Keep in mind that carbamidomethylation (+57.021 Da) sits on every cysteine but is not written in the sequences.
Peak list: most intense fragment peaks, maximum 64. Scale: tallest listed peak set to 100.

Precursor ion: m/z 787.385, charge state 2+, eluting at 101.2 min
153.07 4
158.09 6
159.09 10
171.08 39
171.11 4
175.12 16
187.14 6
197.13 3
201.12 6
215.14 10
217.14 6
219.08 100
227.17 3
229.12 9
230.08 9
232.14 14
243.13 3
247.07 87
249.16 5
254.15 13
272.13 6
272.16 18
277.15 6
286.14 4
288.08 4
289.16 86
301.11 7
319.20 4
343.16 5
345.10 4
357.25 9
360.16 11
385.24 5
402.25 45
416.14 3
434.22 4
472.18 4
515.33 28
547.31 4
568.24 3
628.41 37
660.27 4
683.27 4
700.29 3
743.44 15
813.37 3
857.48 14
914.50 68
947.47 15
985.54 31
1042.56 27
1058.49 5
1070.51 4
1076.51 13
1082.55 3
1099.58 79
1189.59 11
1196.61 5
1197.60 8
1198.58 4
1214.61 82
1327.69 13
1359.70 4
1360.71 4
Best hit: DMLDGGAGNDLLIGGR
P(correct): 0.99
Mods: none
Chemical formula: C64H108N20O24S
Bond coverage: 14 of 15
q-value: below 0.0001
From protein: PaxA, putative (SPO0227, Q5LX13)
Protein positions: 344-359
Taxon: Ruegeria pomeroyi
Observed mass: 1572.755 Da
Order not fixed by the main ion series: D1-M2
Marked peaks: {"158.09": "y1-NH3", "171.11": "internal IG", "175.12": "y1", "201.12": "internal LD-CO", "219.08": "a2", "227.17": "internal LL", "229.12": "internal LD", "230.08": "internal ND", "232.14": "y2", "247.07": "b2", "272.13": "y3-NH3", "286.14": "internal LDG", "289.16": "y3", "301.11": "internal DGGA", "343.16": "internal NDL", "360.16": "b3", "402.25": "y4", "515.33": "y5", "628.41": "y6", "660.27": "b7", "743.44": "y7", "857.48": "y8", "914.50": "y9", "985.54": "y10", "1042.56": "y11", "1082.55": "y12-NH3", "1099.58": "y12", "1196.61": "y13-H2O", "1214.61": "y13", "1327.69": "y14"}
Probably co-isolated: ITGLLEGEDVLDTAK [z=2] - b2 215.14, b3 272.16, y3 319.20, b4 385.24, y4 434.22, y5 547.31, y9 947.47, y10 1076.51, y11 1189.59, y13 1359.70

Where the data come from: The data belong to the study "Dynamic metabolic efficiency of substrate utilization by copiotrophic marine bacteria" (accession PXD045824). Species in the dataset: Alteromonas macleodii and Ruegeria pomeroyi DSS-3. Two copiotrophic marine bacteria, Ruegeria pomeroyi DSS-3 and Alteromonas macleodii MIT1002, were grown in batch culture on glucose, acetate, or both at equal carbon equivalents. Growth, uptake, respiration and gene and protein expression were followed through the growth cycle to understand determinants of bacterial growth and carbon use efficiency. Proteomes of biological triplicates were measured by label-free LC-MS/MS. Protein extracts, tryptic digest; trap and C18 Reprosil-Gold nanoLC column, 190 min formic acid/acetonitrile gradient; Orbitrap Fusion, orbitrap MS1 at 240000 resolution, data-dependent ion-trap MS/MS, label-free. The digestion used trypsin. Data were collected on Orbitrap Fusion.